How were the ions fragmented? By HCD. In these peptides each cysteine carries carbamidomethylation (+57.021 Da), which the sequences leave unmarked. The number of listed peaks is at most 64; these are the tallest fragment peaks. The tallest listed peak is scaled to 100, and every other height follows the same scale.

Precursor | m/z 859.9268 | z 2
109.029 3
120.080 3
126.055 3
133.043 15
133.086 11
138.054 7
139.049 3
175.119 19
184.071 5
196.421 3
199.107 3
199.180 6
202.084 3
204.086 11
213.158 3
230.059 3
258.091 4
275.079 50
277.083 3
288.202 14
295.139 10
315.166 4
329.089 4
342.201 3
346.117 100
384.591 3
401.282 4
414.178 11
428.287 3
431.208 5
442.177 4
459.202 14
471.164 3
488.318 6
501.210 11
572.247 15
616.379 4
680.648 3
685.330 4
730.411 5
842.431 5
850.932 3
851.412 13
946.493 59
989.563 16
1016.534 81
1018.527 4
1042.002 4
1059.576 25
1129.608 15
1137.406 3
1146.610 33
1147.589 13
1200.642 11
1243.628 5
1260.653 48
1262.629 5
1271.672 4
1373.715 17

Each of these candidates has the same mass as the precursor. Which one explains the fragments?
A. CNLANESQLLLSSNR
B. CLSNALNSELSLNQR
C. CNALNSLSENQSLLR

Chosen: C (CNALNSLSENQSLLR).

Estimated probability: 0.99
Fragment assignments: y1 175.119 | y2 288.202 | y3 401.282 | y4 488.318 | y5 616.379 | y6 730.411 | y8 946.493 | y9 1059.576 | y10 1146.610 | y11 1260.653 | b2 275.079 | b3 346.117 | b4 459.202 | y7-NH3 842.431 | y11-NH3 1243.628 | b3-NH3 329.089 | b4-NH3 442.177 | a1 133.043 | a4 431.208 | precursor-NH3^2+ 851.412 | int NS-H2O 184.071 | int NS 202.084 | int LNS 315.166